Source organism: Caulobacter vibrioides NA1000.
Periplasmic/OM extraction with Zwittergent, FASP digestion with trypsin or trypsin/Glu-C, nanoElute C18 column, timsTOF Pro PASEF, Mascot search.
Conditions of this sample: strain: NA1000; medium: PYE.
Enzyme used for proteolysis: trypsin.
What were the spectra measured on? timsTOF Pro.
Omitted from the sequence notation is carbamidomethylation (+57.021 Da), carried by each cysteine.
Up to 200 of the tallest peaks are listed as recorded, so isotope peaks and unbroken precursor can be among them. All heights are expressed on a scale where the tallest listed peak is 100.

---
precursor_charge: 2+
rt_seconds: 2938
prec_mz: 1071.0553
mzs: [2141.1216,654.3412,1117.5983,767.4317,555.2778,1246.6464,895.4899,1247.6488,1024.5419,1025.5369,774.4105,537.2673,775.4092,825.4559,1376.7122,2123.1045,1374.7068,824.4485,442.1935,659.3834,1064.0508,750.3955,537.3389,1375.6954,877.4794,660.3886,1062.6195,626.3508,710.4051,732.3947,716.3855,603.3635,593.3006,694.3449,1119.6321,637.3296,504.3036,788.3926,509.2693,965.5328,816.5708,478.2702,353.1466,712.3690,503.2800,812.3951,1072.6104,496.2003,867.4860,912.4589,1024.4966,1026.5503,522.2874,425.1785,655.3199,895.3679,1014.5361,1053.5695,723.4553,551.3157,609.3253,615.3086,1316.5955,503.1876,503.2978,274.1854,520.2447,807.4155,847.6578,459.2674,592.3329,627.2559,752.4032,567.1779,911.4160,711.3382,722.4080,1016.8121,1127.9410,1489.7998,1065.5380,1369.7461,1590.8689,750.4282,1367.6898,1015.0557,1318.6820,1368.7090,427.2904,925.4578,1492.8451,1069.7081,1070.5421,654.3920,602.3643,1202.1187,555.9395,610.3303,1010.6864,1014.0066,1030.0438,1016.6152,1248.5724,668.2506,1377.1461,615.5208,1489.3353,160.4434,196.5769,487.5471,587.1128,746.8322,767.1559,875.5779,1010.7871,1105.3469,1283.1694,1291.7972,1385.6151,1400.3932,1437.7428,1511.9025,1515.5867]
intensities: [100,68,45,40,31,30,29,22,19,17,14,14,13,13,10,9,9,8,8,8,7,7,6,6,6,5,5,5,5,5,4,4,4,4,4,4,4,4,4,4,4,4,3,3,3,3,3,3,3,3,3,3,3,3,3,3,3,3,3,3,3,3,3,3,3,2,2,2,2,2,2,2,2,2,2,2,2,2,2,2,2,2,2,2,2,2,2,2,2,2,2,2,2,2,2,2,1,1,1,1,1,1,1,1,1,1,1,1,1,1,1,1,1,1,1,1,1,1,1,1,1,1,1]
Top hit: NPETLVIGAEPFVN[Deamidated]GVASAVR [85%]
Modified residues: deamidation on N14 | Elemental formula: C95H153N25O31 | Monoisotopic mass: 2140.1164 Da | Error: -9.5 ppm | Intensity explained: 68% | Bond coverage: 13 of 20 | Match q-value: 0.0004 | From protein: tRNA (guanine-N(7)-)-methyltransferase (trmB, B8GX04) | Position in protein: 75-95 | Species: Caulobacter vibrioides | Precursor neutral mass: 2140.096 Da
Explained peaks:
274.1854  y2
503.2978  y5
602.3643  y6
659.3834  y7
774.4105  y8
1117.5983  y11
1246.6464  y12
1374.7068  y14
965.5328  y19^2+
442.1935  b4
555.2778  b5
654.3412  b6
767.4317  b7
824.4485  b8
895.4899  b9
1024.5419  b10
615.3086  y12-NH3^2+
537.2673  b5-H2O
637.3296  b6-NH3
750.3955  b7-NH3
807.4155  b8-NH3
877.4794  b9-H2O
626.3508  a6
2141.1216  parent
427.2904  int. TLVI
660.3886  y7 isotope
775.4092  y8 isotope
1025.5369  b10 isotope
1247.6488  y12 isotope